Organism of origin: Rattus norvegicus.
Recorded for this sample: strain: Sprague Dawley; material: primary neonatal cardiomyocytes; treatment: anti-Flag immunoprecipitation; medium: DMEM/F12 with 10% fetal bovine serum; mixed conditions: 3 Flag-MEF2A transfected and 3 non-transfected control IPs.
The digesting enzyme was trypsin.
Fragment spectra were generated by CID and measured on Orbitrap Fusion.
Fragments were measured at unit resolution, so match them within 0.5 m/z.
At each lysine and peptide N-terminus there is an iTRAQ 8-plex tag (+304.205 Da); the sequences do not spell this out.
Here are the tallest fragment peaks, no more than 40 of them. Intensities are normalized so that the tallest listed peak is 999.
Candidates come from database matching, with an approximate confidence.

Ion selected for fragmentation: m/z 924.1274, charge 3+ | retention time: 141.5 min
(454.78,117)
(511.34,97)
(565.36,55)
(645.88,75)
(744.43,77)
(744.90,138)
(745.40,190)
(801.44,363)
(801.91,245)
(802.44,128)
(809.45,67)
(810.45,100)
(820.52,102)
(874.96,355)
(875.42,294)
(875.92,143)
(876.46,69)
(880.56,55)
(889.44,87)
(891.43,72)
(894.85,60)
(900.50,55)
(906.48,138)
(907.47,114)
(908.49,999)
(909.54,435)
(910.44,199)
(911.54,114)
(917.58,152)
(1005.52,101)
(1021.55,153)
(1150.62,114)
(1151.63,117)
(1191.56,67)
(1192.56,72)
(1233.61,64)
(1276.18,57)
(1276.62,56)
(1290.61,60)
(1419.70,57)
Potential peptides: {"EYFGGFGEVESIELPMDNK picked at isotope +1": "90%"}
Modifications: only the fixed ones | Elemental formula: C111[13C]14H189N27[15N]2O39S | Theoretical neutral mass: 2768.3829 Da | Explained intensity: 57% | Observed mass: 2769.360 Da (M+1 peak) | Residues whose order the peaks leave open: E1-F3, G5-F6, G7-E8, S11-I12, P15-D17, N18-K19
Interpreted peaks:
- y(2), 565.36
- y(5), 908.49
- y(5)^2+, 454.78
- y(6), 1021.55
- y(6)^2+, 511.34
- y(7), 1150.62
- b(3), 744.43
- b(4), 801.44
- b(6), 1005.52
- b(8), 1191.56
- b(9), 1290.61
- b(9)^2+, 645.88
- b(10), 1419.70
- b(12)^2+, 810.45
- b(13)^2+, 874.96
- y(5)-NH3, 891.43
- b(11)-H2O^2+, 744.90
- y(5) iso1, 909.54